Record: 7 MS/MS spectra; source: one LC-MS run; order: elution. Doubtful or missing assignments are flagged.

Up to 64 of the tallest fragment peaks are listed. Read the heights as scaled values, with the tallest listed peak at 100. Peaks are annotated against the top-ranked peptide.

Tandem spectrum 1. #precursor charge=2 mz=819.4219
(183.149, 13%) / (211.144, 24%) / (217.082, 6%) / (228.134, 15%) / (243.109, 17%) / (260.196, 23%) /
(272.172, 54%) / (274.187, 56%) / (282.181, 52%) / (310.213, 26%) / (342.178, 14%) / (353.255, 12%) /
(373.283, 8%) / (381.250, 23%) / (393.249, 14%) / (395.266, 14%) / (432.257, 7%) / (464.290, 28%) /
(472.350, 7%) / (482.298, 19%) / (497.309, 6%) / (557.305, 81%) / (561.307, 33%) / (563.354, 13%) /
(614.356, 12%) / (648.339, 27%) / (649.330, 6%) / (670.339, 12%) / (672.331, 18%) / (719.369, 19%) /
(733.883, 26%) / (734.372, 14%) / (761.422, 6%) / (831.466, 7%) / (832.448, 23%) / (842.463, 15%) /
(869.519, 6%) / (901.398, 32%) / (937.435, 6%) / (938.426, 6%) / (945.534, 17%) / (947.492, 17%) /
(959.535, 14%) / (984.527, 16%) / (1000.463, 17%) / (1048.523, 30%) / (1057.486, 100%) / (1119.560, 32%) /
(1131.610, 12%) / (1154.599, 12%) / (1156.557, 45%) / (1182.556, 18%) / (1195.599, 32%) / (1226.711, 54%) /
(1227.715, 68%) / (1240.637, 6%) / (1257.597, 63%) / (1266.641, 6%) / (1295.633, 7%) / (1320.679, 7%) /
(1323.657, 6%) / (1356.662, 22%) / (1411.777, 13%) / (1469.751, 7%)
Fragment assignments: 183.149 [int. PI-CO] | 211.144 [int. PI] | 274.187 [y2] | 282.181 [b3] | 310.213 [int. PIV] | 353.255 [a4] | 381.250 [b4] | 464.290 [b5-H2O] | 482.298 [b5] | 557.305 [y5] | 563.354 [b6-H2O] | 672.331 [y6] | 901.398 [y8] | 1000.463 [y9] | 1057.486 [y10] | 1156.557 [y11] | 1257.597 [y12] | 1356.662 [y13] | 1469.751 [y14]
Proposed peptide: APIVTVGVNN[Deamidated]DPADVR (confidence 0.70); alternatively APIVTVGVN[Deamidated]NDPADVR (confidence 0.20)

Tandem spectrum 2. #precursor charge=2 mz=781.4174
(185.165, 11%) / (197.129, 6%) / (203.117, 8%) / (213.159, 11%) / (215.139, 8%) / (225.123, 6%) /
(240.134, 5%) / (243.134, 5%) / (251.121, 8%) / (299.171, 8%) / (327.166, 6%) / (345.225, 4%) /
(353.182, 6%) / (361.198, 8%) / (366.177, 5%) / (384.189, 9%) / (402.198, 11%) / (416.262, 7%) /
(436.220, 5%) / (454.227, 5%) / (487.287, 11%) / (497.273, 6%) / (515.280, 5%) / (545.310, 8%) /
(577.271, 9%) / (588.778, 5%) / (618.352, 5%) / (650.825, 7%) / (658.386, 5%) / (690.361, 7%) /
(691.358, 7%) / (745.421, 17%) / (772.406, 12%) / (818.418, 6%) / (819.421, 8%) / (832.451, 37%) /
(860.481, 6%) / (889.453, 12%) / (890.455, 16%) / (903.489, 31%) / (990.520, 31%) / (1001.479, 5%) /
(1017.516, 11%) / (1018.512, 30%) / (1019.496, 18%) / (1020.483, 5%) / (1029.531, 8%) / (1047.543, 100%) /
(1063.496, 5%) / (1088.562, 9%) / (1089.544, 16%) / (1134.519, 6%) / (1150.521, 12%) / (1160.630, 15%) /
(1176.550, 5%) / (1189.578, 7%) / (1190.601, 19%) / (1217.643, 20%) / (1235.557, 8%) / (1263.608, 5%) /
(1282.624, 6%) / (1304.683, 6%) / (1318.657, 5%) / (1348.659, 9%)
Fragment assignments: 215.139 [int. IQ[Deamidated]-CO] | 240.134 [b3-H2O] | 243.134 [int. IQ[Deamidated]] | 327.166 [b4-H2O] | 345.225 [y3] | 384.189 [b5-H2O] | 402.198 [b5] | 416.262 [y4] | 487.287 [a6] | 497.273 [b6-H2O] | 515.280 [b6] | 545.310 [y5] | 658.386 [y6] | 745.421 [y7] | 772.406 [precursor-H2O²⁺] | 832.451 [y8] | 903.489 [y9] | 990.520 [y10] | 1017.516 [b12] | 1029.531 [y11-H2O] | 1047.543 [y11] | 1160.630 [y12] | 1217.643 [y13] | 1304.683 [y14]
Proposed peptide: LGSSGLGSASSIQ[Deamidated]AAVR (confidence 0.99)

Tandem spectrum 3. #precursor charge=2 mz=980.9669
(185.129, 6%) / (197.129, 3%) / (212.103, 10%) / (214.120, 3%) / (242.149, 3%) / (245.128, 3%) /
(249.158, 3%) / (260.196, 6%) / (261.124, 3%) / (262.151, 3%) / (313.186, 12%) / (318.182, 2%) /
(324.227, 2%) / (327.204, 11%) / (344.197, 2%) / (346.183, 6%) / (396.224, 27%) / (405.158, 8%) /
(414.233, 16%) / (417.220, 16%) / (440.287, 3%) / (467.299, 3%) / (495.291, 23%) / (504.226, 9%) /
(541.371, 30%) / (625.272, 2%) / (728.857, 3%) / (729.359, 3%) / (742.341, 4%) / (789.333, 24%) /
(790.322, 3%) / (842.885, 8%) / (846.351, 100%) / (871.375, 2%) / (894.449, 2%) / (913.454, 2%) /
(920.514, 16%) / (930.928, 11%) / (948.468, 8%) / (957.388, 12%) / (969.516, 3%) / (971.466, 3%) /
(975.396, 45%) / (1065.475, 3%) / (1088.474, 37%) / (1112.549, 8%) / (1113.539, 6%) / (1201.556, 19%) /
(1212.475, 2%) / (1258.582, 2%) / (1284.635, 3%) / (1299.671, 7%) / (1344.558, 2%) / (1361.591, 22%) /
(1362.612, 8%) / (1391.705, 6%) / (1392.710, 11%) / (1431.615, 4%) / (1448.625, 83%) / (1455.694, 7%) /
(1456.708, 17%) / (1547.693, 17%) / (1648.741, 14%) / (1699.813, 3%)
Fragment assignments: 185.129 [b2] | 242.149 [int. IQ] | 313.186 [b3] | 346.183 [y3] | 396.224 [b4-H2O] | 414.233 [b4] | 417.220 [y4] | 495.291 [b5-H2O] | 789.333 [y7] | 846.351 [y8] | 957.388 [y9-H2O] | 975.396 [y9] | 1088.474 [y10] | 1201.556 [y11] | 1344.558 [y12-NH3] | 1361.591 [y12] | 1448.625 [y13] | 1547.693 [y14] | 1648.741 [y15]
Proposed peptide: AIQTVSC[Carbamidomethyl]LLQ[Deamidated]GPC[Carbamidomethyl]DAGNR (confidence 0.99)

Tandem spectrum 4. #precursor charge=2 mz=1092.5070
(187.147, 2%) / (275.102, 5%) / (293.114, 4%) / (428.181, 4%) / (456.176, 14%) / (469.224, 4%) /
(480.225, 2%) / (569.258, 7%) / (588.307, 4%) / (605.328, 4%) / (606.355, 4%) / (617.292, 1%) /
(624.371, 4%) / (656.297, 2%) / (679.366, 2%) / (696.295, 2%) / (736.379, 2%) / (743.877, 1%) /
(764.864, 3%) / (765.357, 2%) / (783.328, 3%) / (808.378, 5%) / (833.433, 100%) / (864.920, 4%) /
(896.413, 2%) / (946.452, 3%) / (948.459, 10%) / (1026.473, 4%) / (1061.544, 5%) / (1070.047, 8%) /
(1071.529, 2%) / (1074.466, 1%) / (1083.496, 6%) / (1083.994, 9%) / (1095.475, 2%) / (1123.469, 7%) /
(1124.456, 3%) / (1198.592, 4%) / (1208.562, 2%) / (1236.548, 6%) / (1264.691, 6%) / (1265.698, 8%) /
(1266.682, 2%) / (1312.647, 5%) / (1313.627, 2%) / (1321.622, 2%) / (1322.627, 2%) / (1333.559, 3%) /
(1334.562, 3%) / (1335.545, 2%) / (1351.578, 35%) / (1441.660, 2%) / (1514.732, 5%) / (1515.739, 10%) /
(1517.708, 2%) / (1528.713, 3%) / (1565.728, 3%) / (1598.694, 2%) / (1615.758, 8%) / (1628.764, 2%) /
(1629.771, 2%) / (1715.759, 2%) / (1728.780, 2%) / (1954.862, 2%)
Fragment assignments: 275.102 [b2-H2O] | 293.114 [b2] | 428.181 [a3] | 456.176 [b3] | 469.224 [y3] | 569.258 [b4] | 656.297 [b5] | 679.366 [y5] | 736.379 [y6] | 764.864 [y13²⁺] | 808.378 [y14²⁺] | 833.433 [y7] | 864.920 [y15²⁺] | 946.452 [y16²⁺] | 948.459 [y8] | 1061.544 [y9] | 1083.496 [precursor-H2O²⁺] | 1083.994 [precursor-NH3²⁺] | 1095.475 [a9] | 1123.469 [b9] | 1198.592 [y10] | 1208.562 [a10] | 1236.548 [b10] | 1312.647 [y11] | 1333.559 [b11-H2O] | 1334.562 [b11-NH3] | 1351.578 [b11] | 1528.713 [y13] | 1615.758 [y14]
Proposed peptide: [Acetyl]-SYYLSSENHLDPGPIYMR (confidence 0.99)

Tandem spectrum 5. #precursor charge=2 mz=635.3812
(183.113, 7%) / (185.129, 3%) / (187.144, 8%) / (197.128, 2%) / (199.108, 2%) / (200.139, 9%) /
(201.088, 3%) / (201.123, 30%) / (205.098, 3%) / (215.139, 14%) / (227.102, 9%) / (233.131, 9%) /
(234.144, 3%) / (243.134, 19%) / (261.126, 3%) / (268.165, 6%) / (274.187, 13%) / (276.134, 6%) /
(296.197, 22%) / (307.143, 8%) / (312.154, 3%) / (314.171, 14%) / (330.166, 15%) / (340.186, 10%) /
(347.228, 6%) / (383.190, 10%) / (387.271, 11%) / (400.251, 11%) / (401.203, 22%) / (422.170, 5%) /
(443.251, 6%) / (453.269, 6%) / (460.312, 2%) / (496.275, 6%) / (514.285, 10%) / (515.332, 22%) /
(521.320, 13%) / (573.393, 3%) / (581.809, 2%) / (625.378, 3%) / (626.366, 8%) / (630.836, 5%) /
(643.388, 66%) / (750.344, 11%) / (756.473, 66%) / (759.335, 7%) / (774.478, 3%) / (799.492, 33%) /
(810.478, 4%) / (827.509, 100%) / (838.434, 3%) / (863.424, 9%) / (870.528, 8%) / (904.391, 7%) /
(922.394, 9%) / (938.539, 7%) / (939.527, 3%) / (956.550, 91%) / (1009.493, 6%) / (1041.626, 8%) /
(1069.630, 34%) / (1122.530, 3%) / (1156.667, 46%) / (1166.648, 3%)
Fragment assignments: 183.113 [b2-H2O] | 185.129 [int. AI] | 201.088 [int. Q[Deamidated]A] | 201.123 [b2] | 215.139 [int. LQ[Deamidated]-CO] | 243.134 [int. LQ[Deamidated]] | 274.187 [y2] | 296.197 [b3-H2O] | 312.154 [int. SLQ[Deamidated]-H2O] | 314.171 [int. LQ[Deamidated]A] | 330.166 [int. SLQ[Deamidated]] | 387.271 [y3] | 401.203 [int. SLQ[Deamidated]A] | 443.251 [b4] | 496.275 [b5-H2O] | 514.285 [b5] | 515.332 [y4] | 643.388 [y5] | 756.473 [y6] | 810.478 [y7-NH3] | 827.509 [y7] | 939.527 [y8-NH3] | 956.550 [y8] | 1069.630 [y9] | 1156.667 [y10]
Proposed peptide: ISLQ[Deamidated]AIQQLVR (confidence 0.99)

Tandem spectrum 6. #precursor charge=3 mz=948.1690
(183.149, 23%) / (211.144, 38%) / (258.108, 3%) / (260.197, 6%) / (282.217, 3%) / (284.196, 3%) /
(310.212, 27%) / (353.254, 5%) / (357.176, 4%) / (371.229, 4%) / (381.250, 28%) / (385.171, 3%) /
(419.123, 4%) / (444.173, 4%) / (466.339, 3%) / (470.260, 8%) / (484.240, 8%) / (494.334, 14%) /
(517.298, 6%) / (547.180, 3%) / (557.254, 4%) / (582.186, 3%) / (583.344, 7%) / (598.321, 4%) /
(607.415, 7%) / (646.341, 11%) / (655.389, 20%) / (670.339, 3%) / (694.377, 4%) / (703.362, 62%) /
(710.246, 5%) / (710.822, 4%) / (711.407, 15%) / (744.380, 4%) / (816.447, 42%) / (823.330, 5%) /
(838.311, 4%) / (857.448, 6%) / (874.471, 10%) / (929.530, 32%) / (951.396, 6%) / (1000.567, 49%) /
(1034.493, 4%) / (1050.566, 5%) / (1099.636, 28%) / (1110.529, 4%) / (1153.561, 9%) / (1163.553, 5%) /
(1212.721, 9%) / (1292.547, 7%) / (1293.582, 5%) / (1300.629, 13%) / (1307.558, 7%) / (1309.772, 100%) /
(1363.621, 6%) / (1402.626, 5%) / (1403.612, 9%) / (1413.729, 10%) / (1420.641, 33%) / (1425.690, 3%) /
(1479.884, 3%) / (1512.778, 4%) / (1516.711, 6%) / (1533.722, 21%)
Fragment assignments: 183.149 [int. IP-CO] | 211.144 [int. IP] | 258.108 [int. EQ] | 260.197 [y2] | 284.196 [int. LVA] | 310.212 [int. PLV] | 357.176 [int. LN[Deamidated]Q] | 371.229 [y3-H2O] | 381.250 [int. GIPL] | 419.123 [int. C[Carbamidomethyl]EE] | 444.173 [int. GEQE] | 470.260 [b4] | 494.334 [int. PLVAI] | 517.298 [y4] | 582.186 [int. YC[Carbamidomethyl]EE] | 583.344 [b5] | 607.415 [int. PLVAII] | 646.341 [y5] | 655.389 [y12²⁺] | 694.377 [b6-NH3] | 703.362 [y6] | 711.407 [b6] | 816.447 [y7] | 857.448 [b7-NH3] | 874.471 [b7] | 929.530 [y8] | 1000.567 [y9] | 1034.493 [b8] | 1099.636 [y10] | 1212.721 [y11] | 1309.772 [y12] | 1363.621 [b11] | 1402.626 [b12-H2O] | 1403.612 [b12-NH3] | 1420.641 [b12] | 1479.884 [y14] | 1516.711 [b13-NH3] | 1533.722 [b13]
Proposed peptide: LLN[Deamidated]QLQYC[Carbamidomethyl]EEAGIPLVAIIGEQELK (confidence 0.50); alternatively LLNQ[Deamidated]LQYC[Carbamidomethyl]EEAGIPLVAIIGEQELK (confidence 0.45)

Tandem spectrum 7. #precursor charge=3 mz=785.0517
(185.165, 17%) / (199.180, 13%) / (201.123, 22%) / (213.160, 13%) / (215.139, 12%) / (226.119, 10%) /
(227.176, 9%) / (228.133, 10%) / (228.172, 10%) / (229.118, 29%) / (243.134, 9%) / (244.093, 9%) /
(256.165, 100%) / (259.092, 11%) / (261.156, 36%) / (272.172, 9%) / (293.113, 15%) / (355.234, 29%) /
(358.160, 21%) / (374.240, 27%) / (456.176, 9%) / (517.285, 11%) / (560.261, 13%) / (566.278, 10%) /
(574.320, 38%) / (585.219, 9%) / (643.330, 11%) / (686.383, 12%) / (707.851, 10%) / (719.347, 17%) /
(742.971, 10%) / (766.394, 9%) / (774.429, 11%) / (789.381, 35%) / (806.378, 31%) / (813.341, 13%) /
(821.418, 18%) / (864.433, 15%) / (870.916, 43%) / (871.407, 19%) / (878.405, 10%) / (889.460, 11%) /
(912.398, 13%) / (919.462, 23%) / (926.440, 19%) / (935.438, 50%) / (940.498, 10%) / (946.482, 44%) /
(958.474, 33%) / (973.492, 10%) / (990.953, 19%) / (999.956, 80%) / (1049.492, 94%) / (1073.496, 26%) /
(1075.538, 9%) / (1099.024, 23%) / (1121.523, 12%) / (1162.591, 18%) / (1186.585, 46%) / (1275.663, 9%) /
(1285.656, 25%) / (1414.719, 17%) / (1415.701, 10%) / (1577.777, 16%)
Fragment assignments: 185.165 [int. VL-CO] | 199.180 [int. IL-CO] | 201.123 [int. SI] | 213.160 [int. VL] | 227.176 [int. IL] | 228.133 [int. LN] | 228.172 [a2] | 229.118 [int. VE] | 256.165 [b2] | 259.092 [int. EE] | 261.156 [y2] | 293.113 [int. EY] | 355.234 [b3] | 358.160 [int. VEE] | 374.240 [y3] | 456.176 [int. EYY] | 585.219 [int. EEYY] | 643.330 [y11²⁺] | 707.851 [y12²⁺] | 789.381 [y13²⁺] | 821.418 [y7] | 870.916 [y14²⁺] | 926.440 [y15-H2O²⁺] | 935.438 [y15²⁺] | 958.474 [y8] | 990.953 [y16-H2O²⁺] | 999.956 [y16²⁺] | 1049.492 [y17²⁺] | 1073.496 [y9] | 1099.024 [y18²⁺] | 1186.585 [y10] | 1285.656 [y11] | 1577.777 [y13]
Proposed peptide: [Carbamyl]-LVVEEYYEVLDHC[Carbamidomethyl]SSILNK (confidence 0.99)

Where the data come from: The sample was prepared from Homo sapiens. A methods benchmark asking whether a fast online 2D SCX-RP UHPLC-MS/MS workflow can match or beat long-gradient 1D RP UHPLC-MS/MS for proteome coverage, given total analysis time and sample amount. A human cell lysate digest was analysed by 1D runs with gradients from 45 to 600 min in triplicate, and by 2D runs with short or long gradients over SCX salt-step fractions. Enzyme used for proteolysis: trypsin. Fragmented by HCD.